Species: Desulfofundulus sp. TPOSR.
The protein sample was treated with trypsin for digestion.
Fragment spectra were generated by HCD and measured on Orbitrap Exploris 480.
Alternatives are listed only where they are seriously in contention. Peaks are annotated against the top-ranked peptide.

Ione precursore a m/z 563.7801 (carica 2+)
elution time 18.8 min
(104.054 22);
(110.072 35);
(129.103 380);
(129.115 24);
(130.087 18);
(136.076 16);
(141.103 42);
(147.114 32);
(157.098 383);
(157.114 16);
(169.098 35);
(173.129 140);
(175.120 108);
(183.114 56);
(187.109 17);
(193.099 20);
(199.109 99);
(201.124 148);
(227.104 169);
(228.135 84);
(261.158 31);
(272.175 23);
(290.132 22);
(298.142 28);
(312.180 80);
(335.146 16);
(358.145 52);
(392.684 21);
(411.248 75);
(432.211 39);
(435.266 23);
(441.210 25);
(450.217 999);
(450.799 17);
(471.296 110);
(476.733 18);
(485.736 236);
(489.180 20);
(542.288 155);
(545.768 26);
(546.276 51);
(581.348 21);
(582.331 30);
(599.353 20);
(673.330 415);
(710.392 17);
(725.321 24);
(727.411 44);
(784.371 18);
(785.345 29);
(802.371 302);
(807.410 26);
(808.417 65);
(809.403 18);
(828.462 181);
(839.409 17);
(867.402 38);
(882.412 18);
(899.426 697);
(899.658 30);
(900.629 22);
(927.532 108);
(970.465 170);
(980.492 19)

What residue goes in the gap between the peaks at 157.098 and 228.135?
Between the peaks lies a gap of 71.037, matching alanine (A), for which the residue mass is 71.037.

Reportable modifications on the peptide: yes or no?
Negative.

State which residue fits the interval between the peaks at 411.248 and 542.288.
The peaks are 131.040 apart, matching methionine (M) with residue mass 131.040.

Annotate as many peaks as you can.
y1+ +R	175.12
y2+ +H	312.18
y3+ +V	411.25
y4+ +M	542.29
y5+ +M	673.33
y6+ +E	802.37
y7+ +P	899.43
y7++	450.22
y8+ +A	970.47
y8++	485.74
b2+ +GV	157.10
b3+ +A	228.14
y6-NH3+	785.35
y6-H2O++	392.68
y7-H2O++	441.21
y8-H2O++	476.73
a2+	129.10
int(AP-CO)	141.10
int(AP)	169.10
int(PE-CO)	199.11
int(PE)	227.10
int(APE)	298.14
int(PEM)	358.15
immonium M	104.05
immonium H	110.07
immonium R	129.12

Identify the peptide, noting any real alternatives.
GVAPEMMVHR
Certainty: high
Other candidates: none

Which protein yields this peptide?
Dihydroxy-acid dehydratase (ilvD, A0A6N7INU7, Desulfofundulus thermobenzoicus), residues 391 to 400.

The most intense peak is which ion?
m/z 450.217 is due to y7++, that is, the last 7 residues (PEMMVHR), charge 2+.

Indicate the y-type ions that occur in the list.
y1, y2, y3, y4, y5, y6, y7 and y8.

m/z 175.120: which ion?
m/z 175.120 is due to y1+, that is, the last residue (R), charge 1+.